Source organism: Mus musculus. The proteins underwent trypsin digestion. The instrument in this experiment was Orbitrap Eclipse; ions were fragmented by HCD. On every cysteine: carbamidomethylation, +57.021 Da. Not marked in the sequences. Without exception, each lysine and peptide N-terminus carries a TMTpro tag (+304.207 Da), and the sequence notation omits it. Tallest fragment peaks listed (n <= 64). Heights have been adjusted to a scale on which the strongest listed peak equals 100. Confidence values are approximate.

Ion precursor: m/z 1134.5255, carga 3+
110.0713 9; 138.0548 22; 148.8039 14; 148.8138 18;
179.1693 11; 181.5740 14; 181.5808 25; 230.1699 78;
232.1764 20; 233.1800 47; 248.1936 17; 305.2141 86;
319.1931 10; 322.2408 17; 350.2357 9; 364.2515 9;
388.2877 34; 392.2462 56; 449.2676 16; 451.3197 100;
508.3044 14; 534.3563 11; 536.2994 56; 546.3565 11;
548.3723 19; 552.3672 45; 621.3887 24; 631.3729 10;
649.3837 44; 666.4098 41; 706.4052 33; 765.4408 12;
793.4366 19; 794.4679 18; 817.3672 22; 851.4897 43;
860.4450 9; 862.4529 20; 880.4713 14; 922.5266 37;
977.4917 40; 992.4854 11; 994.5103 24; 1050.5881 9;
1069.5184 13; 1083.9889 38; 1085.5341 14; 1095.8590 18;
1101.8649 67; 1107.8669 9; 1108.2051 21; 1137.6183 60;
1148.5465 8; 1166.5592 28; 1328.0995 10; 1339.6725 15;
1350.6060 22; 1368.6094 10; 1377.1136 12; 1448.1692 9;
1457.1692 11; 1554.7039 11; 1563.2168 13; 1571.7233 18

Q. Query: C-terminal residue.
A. K = lysine.

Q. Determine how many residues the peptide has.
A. 27 residues.

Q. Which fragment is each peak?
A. [(451.3197, "y1 +K"), (552.3672, "y2 +T"), (666.4098, "y3 +N"), (794.4679, "y4 +Q"), (851.4897, "y5 +G"), (922.5266, "y6 +A"), (1050.5881, "y7 +Q"), (1137.6183, "y8 +S"), (1339.6725, "y10 +SD"), (862.4529, "y13++ +REV"), (977.4917, "y15++ +TE"), (392.2462, "b1 +S"), (449.2676, "b2 +G"), (536.2994, "b3 +S"), (649.3837, "b4 +L"), (706.4052, "b5 +G"), (793.4366, "b6 +S"), (880.4713, "b7 +S"), (994.5103, "b8 +N"), (1166.5592, "b10 +GD"), (534.3563, "y2-H2O"), (1069.5184, "y17-H3PO4++"), (1328.0995, "y23-H3PO4++"), (631.3729, "b4-H2O"), (1148.5465, "b10-H2O"), (1350.6060, "b12-H3PO4"), (1083.9889, "b19-H3PO4++"), (364.2515, "a1"), (508.3044, "a3"), (621.3887, "a4"), (765.4408, "a6"), (1101.8649, "parent-H3PO4+++"), (305.2141, "whole tag")]

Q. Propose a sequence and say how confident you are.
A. SGSLGSSNGDS(ph)DTEREVSDSQAGQNTK (prob. 0.90)

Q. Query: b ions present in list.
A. b1, b2, b3, b4, b5, b6, b7, b8 and b10.

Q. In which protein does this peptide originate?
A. HIRA-interacting protein 3 (Hirip3, Q8BLH7), residues 379 to 405.

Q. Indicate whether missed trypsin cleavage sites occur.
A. 1, after R15.

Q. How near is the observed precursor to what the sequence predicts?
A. A theoretical m/z of 1134.5244 puts the error at +1.0 ppm.